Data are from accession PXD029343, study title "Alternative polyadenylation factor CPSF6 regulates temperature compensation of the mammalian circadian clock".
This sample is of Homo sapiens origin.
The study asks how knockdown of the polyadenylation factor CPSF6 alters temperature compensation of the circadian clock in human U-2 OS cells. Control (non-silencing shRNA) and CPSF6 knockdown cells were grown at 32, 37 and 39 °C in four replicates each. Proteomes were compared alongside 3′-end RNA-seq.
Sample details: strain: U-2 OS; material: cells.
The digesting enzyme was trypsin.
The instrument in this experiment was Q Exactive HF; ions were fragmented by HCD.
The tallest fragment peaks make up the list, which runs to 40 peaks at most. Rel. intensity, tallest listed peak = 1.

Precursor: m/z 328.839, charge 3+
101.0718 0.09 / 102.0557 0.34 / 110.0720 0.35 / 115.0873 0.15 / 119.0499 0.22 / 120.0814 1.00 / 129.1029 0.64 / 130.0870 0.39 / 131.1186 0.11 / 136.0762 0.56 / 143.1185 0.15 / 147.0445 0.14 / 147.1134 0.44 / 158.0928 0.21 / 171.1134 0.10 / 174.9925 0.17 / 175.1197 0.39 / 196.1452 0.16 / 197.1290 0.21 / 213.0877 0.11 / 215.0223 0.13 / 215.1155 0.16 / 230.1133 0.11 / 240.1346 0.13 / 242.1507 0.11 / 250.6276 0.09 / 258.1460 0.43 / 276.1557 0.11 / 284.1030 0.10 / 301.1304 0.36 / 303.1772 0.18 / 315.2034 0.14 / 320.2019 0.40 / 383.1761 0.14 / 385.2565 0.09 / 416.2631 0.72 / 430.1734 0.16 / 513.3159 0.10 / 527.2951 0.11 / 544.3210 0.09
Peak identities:
102.0557 a1
110.0720 immonium H
129.1029 y1-H2O
130.0870 y1-NH3
147.1134 y1
250.6276 y4 2+
258.1460 y2-H2O
276.1557 y2
Best match: EELLHSEK
Estimated probability: 0.90
PTMs: none | Elemental formula: C42H69N11O16 | Calculated mass: 983.4924 Da | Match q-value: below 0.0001 | Protein's organism: Homo sapiens | Residues the ladder does not order: E1-L4, H5-S6